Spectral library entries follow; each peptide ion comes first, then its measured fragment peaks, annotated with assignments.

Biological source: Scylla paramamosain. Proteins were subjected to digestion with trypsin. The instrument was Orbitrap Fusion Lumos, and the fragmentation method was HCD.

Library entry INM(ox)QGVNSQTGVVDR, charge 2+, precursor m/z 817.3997
158.092   11 y(1)-NH3
165.069   19
170.092   8
175.119   91 y(1)
178.307   8
181.061   20
183.113   8
198.087   12
211.107   9 b(2)-NH3
212.103   11
228.134   33 b(2)
258.145   8 TGV internal
262.085   23 NM(ox) internal
273.119   16 y(2)-NH3
276.101   18 M(ox)Q internal
290.146   20 y(2)
294.145   10
309.119   10
311.171   21 b(3)-CH4SO
333.122   11 M(ox)QG internal
372.188   11 y(3)-NH3
375.169   13 b(3)
389.214   30 y(3)
488.282   8 y(4)
545.303   38 y(5)
646.351   37 y(6)
757.383   12 y(7)-NH3
774.408   21 y(7)
861.441   58 y(8)
957.472   10 y(9)-H2O
958.457   25 y(9)-NH3
975.484   100 y(9)
1074.552   31 y(10)
1114.545   13 y(11)-NH3
1131.574   89 y(11)
1241.622   8 y(12)-H2O
1242.606   25 y(12)-NH3
1259.632   30 y(12)
1342.669   11 y(13)-CH4SO
1467.682   14
Est. probability: 99%